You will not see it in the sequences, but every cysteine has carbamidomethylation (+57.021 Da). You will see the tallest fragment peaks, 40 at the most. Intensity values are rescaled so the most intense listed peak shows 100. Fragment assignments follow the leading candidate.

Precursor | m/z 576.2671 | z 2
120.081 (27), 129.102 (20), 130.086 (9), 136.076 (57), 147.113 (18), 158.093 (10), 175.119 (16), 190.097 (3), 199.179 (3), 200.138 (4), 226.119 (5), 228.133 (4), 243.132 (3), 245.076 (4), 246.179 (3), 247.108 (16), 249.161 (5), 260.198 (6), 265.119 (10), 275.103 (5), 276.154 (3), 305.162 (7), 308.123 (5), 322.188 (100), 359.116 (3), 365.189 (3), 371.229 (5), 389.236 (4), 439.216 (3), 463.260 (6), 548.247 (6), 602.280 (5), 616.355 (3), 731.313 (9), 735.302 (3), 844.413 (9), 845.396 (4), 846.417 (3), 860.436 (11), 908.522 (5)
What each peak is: y1 +K = 147.11; y2 +E = 276.15; y3 +Y = 439.22; y4 +Y = 602.28; y5 +E = 731.31; y6 +I = 844.41; b3 +SGY = 308.12; y1-18 = 129.10; y1-17 = 130.09; imm Y = 136.08
Interpretation: SGYIEYYEK (99%)
Elemental formula: C54H74N10O18 | Mass error: +1.2 ppm | Matched intensity: 32% | Bonds covered: 6 of 8 | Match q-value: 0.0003

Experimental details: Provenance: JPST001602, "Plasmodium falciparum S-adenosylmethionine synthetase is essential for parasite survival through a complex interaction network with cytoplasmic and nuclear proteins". Sample details: organism: Plasmodium falciparum; strain: NF54; extract: streptavidin pull-down of biotinylated proteins; method: nanoLC-MS/MS Orbitrap Exploris 480 DDA positive mode. The peptides result from digestion with trypsin. The fragments were produced by HCD.